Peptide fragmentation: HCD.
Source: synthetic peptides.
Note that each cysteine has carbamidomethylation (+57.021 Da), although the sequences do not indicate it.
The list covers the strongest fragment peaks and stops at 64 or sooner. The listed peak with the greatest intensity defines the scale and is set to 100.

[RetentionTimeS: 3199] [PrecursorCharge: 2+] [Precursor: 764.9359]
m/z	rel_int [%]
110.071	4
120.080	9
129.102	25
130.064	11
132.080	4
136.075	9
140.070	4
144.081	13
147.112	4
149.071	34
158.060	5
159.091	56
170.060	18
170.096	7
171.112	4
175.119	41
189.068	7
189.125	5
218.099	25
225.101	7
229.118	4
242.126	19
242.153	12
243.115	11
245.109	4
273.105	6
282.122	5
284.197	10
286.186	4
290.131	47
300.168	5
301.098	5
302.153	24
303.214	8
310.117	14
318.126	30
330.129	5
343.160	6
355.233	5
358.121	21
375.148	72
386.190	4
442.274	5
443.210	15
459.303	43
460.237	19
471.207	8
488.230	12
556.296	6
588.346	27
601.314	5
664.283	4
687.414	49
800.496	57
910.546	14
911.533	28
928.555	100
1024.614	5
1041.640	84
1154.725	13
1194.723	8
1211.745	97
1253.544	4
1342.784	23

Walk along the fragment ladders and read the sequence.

Precursor m/z 764.9359 at 2+ works out to 1527.857 Da neutral mass.

For the y series, read from the C-terminus and start from water plus a proton (19.018):
y1 175.119: +156.101 = R
y2 303.214: +128.095 = K
y(n) 459.303: +156.089 = perhaps R, or G + V (order unknown)
y(n) 588.346: +129.043 = E
y(n) 687.414: +99.068 = V
y(n) 800.496: +113.082 = L/I
y(n) 928.555: +128.059 = Q
y(n) 1041.640: +113.085 = L/I
y(n) 1154.725: +113.085 = L/I
y(n) 1211.745: +57.020 = G
y(n) 1342.784: +131.039 = M
From the last y ion to the intact peptide (MH+): 186.08 = W

b ions: N-terminus first, starting mass one proton (1.007):
b2 318.126: +317.119 = perhaps M + W (order unknown)
b3 375.148: +57.022 = G
b4 488.230: +113.082 = L/I
b5 601.314: +113.084 = L/I

Sequence with mass gaps: WMGLLQLVE[156.089 Da]KR. Any L could be I.

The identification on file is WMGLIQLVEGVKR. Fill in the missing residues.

156.089 Da is GV, whose residues add up to 156.090.
Peptide mass: 1527.860 Da (calculated).

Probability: 99%
Peaks accounted for:
  928.555 y8
  1211.745 y11
  1041.640 y9
  375.148 b3
  800.496 y7
  159.091 immonium W
  687.414 y6
  290.131 a2
  459.303 y4
  175.119 y1
  318.126 b2
  911.533 y8-NH3
  588.346 y5
  302.153 internal-MGL
  1342.784 y12
  460.237 a4
  910.546 y8-H2O
  1154.725 y10
  488.230 b4
  284.197 internal-GLI
  303.214 y2
  1194.723 y11-NH3
  189.068 internal-MG
  442.274 y4-NH3
  355.233 internal-LIQ
  1024.614 y9-NH3
  601.314 b5
  286.186 y2-NH3
  229.118 internal-VE
  171.112 internal-GL